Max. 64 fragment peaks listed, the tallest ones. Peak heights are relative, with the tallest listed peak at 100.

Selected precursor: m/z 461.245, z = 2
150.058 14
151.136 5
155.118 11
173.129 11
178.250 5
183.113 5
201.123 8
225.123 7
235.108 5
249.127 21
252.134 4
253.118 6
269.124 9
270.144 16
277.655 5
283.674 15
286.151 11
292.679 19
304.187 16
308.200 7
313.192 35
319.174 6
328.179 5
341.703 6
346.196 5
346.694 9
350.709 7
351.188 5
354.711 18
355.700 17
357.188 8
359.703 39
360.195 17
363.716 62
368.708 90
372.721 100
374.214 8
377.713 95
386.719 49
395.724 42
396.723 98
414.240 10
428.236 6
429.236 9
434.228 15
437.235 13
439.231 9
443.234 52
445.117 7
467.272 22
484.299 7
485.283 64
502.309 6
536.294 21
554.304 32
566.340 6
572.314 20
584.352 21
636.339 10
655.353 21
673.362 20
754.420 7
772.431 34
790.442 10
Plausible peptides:
1) ERAKSTVM (confidence 0.99)
Calculated monoisotopic mass: 920.4750 Da
Bonds covered: 7 of 7
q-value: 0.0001
Protein match: Small integral membrane protein 24 (SMIM24, O75264)
Position in protein: 123-130
Protein's organism: Homo sapiens
Marked peaks:
y1	150.058
y2	249.127
y6	636.339
y7^2	396.723
b2	286.151
b3	357.188
b4	485.283
b5	572.314
b6	673.362
b7	772.431
b7^2	386.719
b2-17	269.124
b4-18	467.272
b5-18	554.304
b5-18^2	277.655
b6-18	655.353
b6-18^2	328.179
b7-18	754.420
b7-18^2	377.713
internal-TV-28	173.129
internal-TV-18	183.113
internal-TV	201.123

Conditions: Source organism: Homo sapiens. HLA class I immunoaffinity purification with pan-HLA antibody W6/32 from CD34-enriched progenitor cells; peptides separated on 25 cm PepMap nano-LC column, 90 min gradient, Orbitrap Fusion Lumos, data-dependent top-speed CID, m/z 400–650. The sample: material: CD34-enriched hematopoietic progenitor cells from mobilized blood; clinical group: benign (no hematological malignancy); extract: HLA class I peptides (W6/32 immunoaffinity); method: nano-LC-MS/MS, Orbitrap Fusion Lumos, CID, positive. The analysis was done without digesting the sample with a protease. Precursors were fragmented using CID.